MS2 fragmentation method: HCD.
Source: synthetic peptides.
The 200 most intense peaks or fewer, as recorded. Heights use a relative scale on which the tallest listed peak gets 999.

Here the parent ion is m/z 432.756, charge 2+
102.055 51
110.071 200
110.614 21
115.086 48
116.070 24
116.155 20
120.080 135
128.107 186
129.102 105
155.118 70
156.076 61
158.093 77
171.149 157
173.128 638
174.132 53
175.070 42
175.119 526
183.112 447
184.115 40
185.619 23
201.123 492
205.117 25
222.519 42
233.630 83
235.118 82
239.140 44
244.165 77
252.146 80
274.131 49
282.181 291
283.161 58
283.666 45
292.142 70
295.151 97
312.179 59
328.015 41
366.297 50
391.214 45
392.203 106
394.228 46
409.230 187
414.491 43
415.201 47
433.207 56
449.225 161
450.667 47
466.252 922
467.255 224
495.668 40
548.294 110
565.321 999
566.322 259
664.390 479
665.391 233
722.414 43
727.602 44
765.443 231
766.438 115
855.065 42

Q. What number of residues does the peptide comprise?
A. Peptide length = 8 residues.

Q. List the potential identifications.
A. VTVVGPHR (confidence 99%)

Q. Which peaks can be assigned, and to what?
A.
565.321: y5
466.252: y4
173.128: a2
175.119: y1
201.123: b2
664.390: y6
183.112: b2-H2O
282.181: b3-H2O
566.322: y5 M+1
665.391: y6 M+1
765.443: y7
467.255: y4 M+1
110.071: H immonium
409.230: y3
449.225: y4-NH3
548.294: y5-NH3
392.203: y3-NH3
295.151: y2-NH3
233.630: y4 2+
235.118: internal PH
158.093: y1-NH3
292.142: internal GPH
312.179: y2
283.161: y5 2+
174.132: a2 M+1
283.666: y5 2+ M+1
184.115: b2-H2O M+1

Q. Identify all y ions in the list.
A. y1, y2, y3, y4, y5, y6 and y7.

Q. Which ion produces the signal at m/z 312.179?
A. m/z 312.179 represents y2, namely the last 2 residues (HR), charge 1+.